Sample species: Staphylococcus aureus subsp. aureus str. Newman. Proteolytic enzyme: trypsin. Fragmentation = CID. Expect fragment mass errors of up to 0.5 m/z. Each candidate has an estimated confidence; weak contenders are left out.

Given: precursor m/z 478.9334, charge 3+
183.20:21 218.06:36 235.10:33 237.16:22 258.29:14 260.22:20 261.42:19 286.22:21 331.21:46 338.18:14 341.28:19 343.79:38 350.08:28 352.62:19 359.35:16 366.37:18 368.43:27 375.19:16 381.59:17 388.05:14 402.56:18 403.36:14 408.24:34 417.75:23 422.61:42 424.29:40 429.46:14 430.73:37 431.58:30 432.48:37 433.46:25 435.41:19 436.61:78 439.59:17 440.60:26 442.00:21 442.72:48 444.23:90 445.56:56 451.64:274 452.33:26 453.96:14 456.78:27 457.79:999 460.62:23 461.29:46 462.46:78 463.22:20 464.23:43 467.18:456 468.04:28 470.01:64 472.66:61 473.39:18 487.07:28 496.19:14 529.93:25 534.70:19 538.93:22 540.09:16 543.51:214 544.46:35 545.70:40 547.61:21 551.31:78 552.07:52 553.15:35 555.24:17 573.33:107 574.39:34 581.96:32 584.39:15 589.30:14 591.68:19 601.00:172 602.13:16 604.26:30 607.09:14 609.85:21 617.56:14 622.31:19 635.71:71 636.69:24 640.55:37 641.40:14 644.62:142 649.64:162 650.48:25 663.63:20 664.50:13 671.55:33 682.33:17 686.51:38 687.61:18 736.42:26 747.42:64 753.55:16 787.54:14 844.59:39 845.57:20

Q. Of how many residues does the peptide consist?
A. 13 amino acid residues.

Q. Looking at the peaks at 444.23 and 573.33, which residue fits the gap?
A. The gap is 129.10, which matches glutamate (E), residue mass 129.04.

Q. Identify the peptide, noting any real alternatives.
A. M[Oxidation]SDLKGTLELLAK
Match probability: 0.99

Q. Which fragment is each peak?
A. 331.21 -> y3 +LAK, 444.23 -> y4 +L, 573.33 -> y5 +E, 686.51 -> y6 +L, 844.59 -> y8 +GT, 543.51 -> y10^2+ +LK, 601.00 -> y11^2+ +D, 644.62 -> y12^2+ +S, 235.10 -> b2 +M[Oxidation]S, 350.08 -> b3 +D, 574.39 -> y5 13C, 687.61 -> y6 13C, 845.57 -> y8 13C